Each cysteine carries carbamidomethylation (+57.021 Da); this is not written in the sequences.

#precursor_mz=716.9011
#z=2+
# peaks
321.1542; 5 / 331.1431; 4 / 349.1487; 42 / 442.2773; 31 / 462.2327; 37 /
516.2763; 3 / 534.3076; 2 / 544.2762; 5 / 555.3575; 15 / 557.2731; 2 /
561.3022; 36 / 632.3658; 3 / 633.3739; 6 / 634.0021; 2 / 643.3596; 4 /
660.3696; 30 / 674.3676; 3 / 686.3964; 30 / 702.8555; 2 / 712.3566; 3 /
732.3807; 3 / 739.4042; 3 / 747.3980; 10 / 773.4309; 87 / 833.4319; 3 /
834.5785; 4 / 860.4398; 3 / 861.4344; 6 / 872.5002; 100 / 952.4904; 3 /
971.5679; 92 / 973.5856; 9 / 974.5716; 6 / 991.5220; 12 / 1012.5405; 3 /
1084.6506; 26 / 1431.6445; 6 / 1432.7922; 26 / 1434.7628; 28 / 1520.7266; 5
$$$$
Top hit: NSFIVVSMLPAVR [99%]
Mods: none
Chemical formula: C65H109N17O17S
Bond coverage: 7 of 12
Precursor neutral mass: 1431.788 Da
Specificity: one end was not made by the enzyme
Residues whose order the peaks leave open: N1-F3, P10-R13
Peak identities: [(442.2773, "y4"), (555.3575, "y5"), (686.3964, "y6"), (773.4309, "y7"), (872.5002, "y8"), (971.5679, "y9"), (1084.6506, "y10"), (349.1487, "b3"), (462.2327, "b4"), (561.3022, "b5"), (660.3696, "b6"), (747.3980, "b7"), (991.5220, "b9"), (331.1431, "b3-H2O"), (544.2762, "b5-NH3"), (860.4398, "b8-H2O"), (321.1542, "a3"), (1432.7922, "precursor")]

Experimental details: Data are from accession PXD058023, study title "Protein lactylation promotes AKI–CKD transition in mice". The biological material was derived from Mus musculus. Experimental condition: material: kidney. The enzyme used for digestion was trypsin. For these measurements the instrument was timsTOF Pro. Fragment peaks have been charge-reduced to 1+ wherever their charge could be determined.